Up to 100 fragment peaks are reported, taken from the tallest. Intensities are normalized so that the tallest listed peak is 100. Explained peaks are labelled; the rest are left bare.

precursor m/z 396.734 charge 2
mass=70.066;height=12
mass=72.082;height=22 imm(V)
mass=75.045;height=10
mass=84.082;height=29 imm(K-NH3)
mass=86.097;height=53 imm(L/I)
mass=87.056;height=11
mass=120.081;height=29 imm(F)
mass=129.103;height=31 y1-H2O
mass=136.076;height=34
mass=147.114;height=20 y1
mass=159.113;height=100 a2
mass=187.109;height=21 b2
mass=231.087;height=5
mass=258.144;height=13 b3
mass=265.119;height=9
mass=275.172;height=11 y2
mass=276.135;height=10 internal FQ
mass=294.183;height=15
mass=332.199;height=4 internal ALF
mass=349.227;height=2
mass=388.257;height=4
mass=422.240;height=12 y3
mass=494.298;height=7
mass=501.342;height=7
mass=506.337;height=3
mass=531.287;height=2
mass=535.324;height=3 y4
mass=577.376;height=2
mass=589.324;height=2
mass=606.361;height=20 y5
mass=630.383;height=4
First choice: SVALFQK, secure
Modified residues: none
Chemical formula: C37H61N9O10
Theoretical neutral mass: 791.4541 Da
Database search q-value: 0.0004
From protein: Serine/threonine-protein phosphatase (PF3D7_1423300, Q8ILL9)
Location: 780-786
Neutral mass: 791.453 Da

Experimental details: Sampled organism(s): Plasmodium falciparum 3D7. Conditions of this sample: strain: 3D7. The proteins had been digested by trypsin. For these measurements the instrument was Q Exactive HF-X and fragmentation was done by HCD.